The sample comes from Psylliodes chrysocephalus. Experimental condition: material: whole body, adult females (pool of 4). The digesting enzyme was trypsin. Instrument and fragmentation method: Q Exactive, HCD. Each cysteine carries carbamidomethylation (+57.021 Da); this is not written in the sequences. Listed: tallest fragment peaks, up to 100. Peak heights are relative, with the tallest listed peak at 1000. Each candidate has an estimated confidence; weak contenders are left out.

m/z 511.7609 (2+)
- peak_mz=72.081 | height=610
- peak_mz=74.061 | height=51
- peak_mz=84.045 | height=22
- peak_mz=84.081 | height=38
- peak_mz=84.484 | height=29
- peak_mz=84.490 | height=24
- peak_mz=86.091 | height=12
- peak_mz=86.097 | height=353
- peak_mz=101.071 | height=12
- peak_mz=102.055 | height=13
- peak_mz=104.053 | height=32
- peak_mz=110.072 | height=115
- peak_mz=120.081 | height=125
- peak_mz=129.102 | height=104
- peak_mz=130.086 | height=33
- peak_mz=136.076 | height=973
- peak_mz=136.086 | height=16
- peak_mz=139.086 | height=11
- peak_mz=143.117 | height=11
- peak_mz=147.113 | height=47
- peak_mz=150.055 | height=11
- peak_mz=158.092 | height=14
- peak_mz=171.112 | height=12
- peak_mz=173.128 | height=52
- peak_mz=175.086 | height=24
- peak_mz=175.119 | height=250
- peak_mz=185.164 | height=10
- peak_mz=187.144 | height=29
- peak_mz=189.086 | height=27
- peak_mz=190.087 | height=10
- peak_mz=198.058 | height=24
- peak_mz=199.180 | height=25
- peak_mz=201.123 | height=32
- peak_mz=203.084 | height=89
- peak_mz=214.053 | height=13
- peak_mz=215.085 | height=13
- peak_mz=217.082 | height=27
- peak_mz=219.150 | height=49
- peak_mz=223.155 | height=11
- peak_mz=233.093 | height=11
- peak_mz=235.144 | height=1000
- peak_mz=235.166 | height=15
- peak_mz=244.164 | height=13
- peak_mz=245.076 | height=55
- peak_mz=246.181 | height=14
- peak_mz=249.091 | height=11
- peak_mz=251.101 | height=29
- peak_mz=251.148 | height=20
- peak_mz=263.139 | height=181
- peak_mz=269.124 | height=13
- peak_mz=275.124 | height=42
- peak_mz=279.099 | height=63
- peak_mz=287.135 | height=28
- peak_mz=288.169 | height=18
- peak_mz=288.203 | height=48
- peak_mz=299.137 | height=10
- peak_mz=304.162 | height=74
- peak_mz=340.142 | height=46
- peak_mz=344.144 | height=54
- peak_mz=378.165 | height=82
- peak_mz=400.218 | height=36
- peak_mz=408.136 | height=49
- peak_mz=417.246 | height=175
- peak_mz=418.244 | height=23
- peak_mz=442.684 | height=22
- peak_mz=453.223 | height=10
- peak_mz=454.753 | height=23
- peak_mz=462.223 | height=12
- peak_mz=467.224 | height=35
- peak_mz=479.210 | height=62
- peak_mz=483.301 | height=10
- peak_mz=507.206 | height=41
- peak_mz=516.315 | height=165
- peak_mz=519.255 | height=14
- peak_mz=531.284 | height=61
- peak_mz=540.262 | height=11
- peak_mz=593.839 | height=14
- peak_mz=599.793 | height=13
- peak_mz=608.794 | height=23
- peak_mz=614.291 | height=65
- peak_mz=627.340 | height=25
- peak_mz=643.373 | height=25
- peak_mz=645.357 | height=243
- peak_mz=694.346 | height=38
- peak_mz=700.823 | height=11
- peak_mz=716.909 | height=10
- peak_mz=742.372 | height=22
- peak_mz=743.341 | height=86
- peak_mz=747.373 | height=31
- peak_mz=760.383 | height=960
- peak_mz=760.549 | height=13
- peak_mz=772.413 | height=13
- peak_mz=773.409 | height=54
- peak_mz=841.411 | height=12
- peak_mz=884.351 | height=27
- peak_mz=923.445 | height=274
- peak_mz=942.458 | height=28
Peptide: VYDEVLER - near certain
Modified residues: none
Elemental formula: C45H71N11O16
Error: -0.8 ppm
From protein: aldehyde dehydrogenase (NAD(+)) (PSYICH_LOCUS6667, A0A9P0CUI6)
Residues: 342-349
Protein's organism: Psylliodes chrysocephalus
Neutral mass: 1021.507 Da
Order taken from the database: none
Fragment assignments: a2 235.144, Y immonium 136.076, y6 760.383, V immonium 72.081, L/I immonium 86.097, y7 923.445, y1 175.119, y5 645.357, b2 263.139, y3 417.246, y4 516.315, b3 378.165, y2 304.162, internal YD 279.099, a4 479.210, internal DE 245.076, internal DEV 344.144, b4 507.206, y3-NH3 400.218, internal YD-CO 251.101, y2-NH3 287.135, internal DE-CO 217.082, y5-H2O 627.340, E-H2O immonium 84.045, y6-H2O 742.372, y1-NH3 158.092, E immonium 102.055, y7++ 462.223, y7-H2O++ 453.223